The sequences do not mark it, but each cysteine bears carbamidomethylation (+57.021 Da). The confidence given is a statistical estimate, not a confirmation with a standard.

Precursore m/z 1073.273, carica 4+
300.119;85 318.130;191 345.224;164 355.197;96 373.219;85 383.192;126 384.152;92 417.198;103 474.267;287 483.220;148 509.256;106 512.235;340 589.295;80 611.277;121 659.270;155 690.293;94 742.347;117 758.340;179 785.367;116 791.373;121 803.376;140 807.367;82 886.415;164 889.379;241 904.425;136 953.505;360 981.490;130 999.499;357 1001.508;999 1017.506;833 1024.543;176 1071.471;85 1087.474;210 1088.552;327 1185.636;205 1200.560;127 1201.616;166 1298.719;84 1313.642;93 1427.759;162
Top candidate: TTDVTGDITLPEGVEM(ox)VMPGDNVQM(ox)TVELIAPIAMDEGLR (0.30) or TTDVTGDITLPEGVEMVM(ox)PGDNVQM(ox)TVELIAPIAMDEGLR (0.30) or TTDVTGDITLPEGVEM(ox)VM(ox)PGDNVQMTVELIAPIAMDEGLR (0.30)
Too few site-determining ions to place the modification firmly.
Organism: Aliivibrio salmonicida; Measured neutral mass: 4289.063 Da
Matched peaks for the leading candidate: 345.224 y3 | 474.267 y4 | 589.295 y5 | 791.373 y7 | 1001.508 y9 | 1185.636 y11 | 1298.719 y12 | 1427.759 y13 | 318.130 b3 | 417.198 b4 | 690.293 b7 | 803.376 b8 | 904.425 b9 | 1017.506 b10 | 300.119 b3-H2O | 785.367 b8-H2O | 886.415 b9-H2O | 999.499 b10-H2O | 383.192 internal PEGV | 384.152 internal PGDN | 483.220 internal PGDNV | 512.235 internal PEGVE | 611.277 internal PGDNVQ | 659.270 internal PEGVEM(ox)

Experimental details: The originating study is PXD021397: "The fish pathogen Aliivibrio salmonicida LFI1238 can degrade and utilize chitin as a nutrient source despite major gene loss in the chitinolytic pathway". The sample comes from Aliivibrio salmonicida LFI1238. Conditions of this sample: strain: LFI1238; medium: minimal medium with 1% beta-chitin as sole carbon source; time: mid-exponential phase. The protein sample was treated with trypsin for digestion. Instrument: Q Exactive (fragmentation by HCD).